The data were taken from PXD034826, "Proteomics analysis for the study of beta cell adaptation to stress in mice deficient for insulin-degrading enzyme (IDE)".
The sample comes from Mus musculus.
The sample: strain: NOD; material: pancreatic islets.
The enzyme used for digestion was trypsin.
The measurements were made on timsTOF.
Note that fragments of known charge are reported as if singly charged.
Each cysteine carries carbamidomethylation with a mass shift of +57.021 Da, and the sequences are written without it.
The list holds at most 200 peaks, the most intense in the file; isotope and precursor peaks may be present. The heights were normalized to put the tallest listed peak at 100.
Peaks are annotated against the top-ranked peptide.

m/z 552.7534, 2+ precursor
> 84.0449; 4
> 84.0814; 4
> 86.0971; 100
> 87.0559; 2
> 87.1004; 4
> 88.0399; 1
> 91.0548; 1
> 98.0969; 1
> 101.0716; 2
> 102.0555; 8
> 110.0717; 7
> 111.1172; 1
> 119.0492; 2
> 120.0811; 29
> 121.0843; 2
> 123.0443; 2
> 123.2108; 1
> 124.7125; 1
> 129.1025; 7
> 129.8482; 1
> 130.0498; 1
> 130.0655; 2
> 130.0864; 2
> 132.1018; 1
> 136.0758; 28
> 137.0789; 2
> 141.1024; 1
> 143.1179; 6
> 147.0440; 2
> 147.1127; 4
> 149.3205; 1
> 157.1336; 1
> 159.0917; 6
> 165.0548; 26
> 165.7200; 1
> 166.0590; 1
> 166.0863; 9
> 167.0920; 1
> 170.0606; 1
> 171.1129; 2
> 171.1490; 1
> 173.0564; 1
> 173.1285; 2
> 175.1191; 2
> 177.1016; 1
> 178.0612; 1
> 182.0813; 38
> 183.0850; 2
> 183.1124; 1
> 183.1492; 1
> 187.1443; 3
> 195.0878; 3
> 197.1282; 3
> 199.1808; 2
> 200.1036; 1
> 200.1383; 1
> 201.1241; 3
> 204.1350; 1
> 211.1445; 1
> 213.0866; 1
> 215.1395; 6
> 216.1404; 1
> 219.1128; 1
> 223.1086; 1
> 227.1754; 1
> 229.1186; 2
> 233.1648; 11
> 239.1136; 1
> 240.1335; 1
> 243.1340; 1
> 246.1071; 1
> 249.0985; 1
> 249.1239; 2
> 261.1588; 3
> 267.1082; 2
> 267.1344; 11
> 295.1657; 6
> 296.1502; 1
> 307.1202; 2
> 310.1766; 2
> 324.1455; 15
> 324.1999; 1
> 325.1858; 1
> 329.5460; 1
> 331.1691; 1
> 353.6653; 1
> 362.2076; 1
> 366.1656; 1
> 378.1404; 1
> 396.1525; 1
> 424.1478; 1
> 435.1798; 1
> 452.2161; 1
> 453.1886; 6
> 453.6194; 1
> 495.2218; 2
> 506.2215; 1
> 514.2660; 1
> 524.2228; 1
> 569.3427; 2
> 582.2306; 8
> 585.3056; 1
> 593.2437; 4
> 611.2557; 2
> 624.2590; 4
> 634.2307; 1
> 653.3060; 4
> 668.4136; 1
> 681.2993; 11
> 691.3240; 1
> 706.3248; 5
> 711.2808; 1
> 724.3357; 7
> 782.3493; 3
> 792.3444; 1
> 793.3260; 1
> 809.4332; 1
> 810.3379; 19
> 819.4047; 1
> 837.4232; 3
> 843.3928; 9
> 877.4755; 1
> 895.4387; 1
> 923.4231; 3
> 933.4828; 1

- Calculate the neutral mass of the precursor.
  1103.492 Da, the result of (m/z minus 1.00728) times 2.

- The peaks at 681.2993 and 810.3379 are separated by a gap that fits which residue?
  Measured gap 129.0386 versus residue mass 129.0426: a match to glutamate (E).

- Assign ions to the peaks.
  m/z 84.04: Imm-E-H2O
m/z 86.10: Imm-L/I
m/z 87.10: Imm-L/I 13C
m/z 102.06: Imm-E
m/z 110.07: Imm-H
m/z 136.08: Imm-Y
m/z 137.08: Imm-Y 13C
m/z 159.09: Imm-W
m/z 182.08: y1
m/z 183.09: y1 13C
m/z 201.12: internal-EV-CO
m/z 215.14: internal-EI-CO
m/z 216.14: internal-EI-CO 13C
m/z 229.12: internal-EV
m/z 239.11: internal-HE-CO
m/z 243.13: internal-EI
m/z 249.10: internal-HE-H2O
m/z 267.11: internal-HE
m/z 295.17: y2
m/z 296.15: a2
m/z 324.15: b2
m/z 378.14: internal-HEE-H2O
m/z 396.15: internal-HEE
m/z 435.18: b3-H2O
m/z 453.19: b3
m/z 495.22: internal-HEEV
m/z 582.23: b4
m/z 653.31: a5
m/z 681.30: b5
m/z 782.35: a6
m/z 810.34: b6
m/z 923.42: b7

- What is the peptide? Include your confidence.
  WHEEVEIY (prob. 0.99)

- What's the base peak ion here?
  mz=86.0971; ion=Imm-L/I; description=the immonium ion of leucine or isoleucine